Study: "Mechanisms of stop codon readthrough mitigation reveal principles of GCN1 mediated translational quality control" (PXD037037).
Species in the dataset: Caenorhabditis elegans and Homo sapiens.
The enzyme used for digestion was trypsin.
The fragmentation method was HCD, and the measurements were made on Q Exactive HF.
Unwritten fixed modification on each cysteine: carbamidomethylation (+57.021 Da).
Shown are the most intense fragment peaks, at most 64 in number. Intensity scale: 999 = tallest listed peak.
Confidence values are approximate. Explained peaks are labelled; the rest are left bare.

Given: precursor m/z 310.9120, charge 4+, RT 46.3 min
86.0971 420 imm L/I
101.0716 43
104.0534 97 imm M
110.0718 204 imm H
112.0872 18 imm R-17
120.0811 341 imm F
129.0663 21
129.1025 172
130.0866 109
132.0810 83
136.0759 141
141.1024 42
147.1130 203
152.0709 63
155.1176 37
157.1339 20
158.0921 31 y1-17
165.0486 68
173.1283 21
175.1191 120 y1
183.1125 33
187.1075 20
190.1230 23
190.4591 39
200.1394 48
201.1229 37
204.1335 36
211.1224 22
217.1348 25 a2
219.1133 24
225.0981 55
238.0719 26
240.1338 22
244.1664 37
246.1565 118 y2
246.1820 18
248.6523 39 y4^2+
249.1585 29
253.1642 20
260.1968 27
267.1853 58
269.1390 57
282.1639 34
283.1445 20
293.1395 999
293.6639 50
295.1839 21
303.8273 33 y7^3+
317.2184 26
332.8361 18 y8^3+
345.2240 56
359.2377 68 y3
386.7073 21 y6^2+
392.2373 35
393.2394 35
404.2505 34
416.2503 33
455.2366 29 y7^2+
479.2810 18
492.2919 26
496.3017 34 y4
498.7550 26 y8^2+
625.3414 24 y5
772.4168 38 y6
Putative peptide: MLSHFEHIAR
Match probability: 0.99
Other contenders: n/a
Theoretical neutral mass: 1239.6183 Da | Explained intensity: 36% | Backbone bonds with an ion: 8 of 9 | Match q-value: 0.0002 | Source protein: Probable acyl-coenzyme A oxidase acox-1.5 (acox-1.5, P34355) | Protein positions: 482-491 | Measured neutral mass: 1239.619 Da | Order not fixed by the main ion series: M1-L2